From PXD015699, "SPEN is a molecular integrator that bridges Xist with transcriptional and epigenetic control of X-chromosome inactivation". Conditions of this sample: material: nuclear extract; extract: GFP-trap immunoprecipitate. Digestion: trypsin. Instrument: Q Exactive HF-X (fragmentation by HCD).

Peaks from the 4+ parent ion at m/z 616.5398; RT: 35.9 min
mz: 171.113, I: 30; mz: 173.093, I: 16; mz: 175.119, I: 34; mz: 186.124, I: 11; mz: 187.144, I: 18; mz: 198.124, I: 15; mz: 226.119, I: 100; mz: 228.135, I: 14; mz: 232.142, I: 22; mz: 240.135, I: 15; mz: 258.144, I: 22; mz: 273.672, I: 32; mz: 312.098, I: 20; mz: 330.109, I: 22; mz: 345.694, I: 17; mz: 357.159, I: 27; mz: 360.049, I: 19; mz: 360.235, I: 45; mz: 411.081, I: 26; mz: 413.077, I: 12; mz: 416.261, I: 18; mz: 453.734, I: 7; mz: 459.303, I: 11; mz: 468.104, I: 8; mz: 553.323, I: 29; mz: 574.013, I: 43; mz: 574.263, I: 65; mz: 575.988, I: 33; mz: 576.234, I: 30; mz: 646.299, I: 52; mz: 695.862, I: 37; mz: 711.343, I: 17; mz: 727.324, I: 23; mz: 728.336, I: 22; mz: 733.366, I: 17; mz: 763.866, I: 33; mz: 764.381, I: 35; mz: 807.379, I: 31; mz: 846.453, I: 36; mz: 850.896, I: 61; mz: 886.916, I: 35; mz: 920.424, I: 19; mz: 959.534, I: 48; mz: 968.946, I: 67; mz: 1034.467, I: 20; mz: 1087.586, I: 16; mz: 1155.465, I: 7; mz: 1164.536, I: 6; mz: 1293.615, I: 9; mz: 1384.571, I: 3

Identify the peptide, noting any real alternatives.
AVPQMPTGMEKEEESEHHLQR (prob. 99%)

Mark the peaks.
968.946 [y16^2+]; 574.263 [y9-NH3^2+]; 646.299 [y16^3+]; 574.013 [y19^4+]; 764.381 [b8-H2O]; 175.119 [y1]; 171.113 [b2]; 553.323 [y4]; 357.159 [internal PQM]; 1034.467 [y17^2+]; 920.424 [y15^2+]; 416.261 [y3]; 345.694 [y5^2+]; 711.343 [y11^2+]; 453.734 [y7^2+]; 1164.536 [y9]